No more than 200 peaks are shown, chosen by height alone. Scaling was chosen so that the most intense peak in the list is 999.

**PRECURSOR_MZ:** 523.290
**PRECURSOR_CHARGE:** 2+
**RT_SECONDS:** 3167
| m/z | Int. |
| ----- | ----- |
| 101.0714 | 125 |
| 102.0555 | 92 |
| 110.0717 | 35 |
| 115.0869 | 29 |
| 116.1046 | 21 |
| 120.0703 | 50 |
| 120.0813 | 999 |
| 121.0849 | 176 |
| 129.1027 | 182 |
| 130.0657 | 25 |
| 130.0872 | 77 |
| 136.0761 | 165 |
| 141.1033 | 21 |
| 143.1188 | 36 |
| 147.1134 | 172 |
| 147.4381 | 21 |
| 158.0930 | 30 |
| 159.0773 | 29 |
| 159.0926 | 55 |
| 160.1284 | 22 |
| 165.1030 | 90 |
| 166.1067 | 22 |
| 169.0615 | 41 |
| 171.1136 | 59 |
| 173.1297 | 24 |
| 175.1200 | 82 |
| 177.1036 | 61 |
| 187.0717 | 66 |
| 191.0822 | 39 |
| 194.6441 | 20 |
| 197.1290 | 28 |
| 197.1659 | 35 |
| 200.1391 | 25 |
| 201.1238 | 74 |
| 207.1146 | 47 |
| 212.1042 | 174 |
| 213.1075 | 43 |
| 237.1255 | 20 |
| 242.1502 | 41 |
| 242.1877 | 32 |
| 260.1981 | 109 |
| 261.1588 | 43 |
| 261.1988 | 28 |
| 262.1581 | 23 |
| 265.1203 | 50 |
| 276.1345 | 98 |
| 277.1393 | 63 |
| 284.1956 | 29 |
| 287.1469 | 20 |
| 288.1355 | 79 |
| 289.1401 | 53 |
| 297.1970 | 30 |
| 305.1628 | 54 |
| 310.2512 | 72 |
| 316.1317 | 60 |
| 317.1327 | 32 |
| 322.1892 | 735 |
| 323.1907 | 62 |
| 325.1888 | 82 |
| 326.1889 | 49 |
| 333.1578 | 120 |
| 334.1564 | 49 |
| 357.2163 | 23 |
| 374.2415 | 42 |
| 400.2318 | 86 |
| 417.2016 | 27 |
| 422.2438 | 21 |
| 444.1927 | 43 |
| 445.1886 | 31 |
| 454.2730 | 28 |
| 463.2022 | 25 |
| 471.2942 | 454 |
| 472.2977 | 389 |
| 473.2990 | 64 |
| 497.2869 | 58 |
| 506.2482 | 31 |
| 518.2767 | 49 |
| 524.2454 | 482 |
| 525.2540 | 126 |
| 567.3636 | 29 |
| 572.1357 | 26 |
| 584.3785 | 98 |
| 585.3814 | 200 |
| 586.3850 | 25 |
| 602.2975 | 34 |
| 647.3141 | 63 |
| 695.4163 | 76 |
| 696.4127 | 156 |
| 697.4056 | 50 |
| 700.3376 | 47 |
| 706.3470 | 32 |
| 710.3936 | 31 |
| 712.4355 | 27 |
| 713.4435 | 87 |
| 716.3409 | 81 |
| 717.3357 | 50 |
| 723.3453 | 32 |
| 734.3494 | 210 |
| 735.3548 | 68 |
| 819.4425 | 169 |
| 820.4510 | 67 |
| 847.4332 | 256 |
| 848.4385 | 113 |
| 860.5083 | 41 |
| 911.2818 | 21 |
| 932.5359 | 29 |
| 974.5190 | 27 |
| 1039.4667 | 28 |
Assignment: EGFQLPNIK - 0.99
Modified residues: none | Theoretical neutral mass: 1044.5604 Da | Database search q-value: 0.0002 | From protein: Leucine--tRNA ligase, mitochondrial (NAM2, P11325) | Location: 310-318 | Protein's organism: Saccharomyces cerevisiae | Stretches of unproven order: E1-G2
Fragment ions: 101.0714 -> immonium Q; 102.0555 -> a1; 120.0813 -> immonium F; 121.0849 -> immonium F+i; 129.1027 -> y1-H2O; 130.0872 -> y1-NH3; 147.1134 -> y1; 159.0773 -> a2; 169.0615 -> b2-H2O; 187.0717 -> b2; 242.1877 -> y2-H2O; 260.1981 -> y2; 261.1988 -> y2+i; 316.1317 -> b3-H2O; 325.1888 -> int. LPN; 333.1578 -> int. GFQ; 357.2163 -> y3-NH3; 374.2415 -> y3; 444.1927 -> b4-H2O; 471.2942 -> y4; 584.3785 -> y5; 695.4163 -> y6-NH3; 712.4355 -> y6

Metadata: The sample analysed here came from Saccharomyces cerevisiae. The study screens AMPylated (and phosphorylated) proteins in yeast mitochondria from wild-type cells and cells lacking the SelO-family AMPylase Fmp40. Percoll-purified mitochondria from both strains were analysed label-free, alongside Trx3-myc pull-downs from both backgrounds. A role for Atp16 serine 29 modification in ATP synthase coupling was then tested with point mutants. Sample details: material: mitochondria; genotype: wild type; method: Orbitrap Exploris 480, DDA positive mode. Peptides were produced with trypsin as the protease. The fragments were produced by HCD.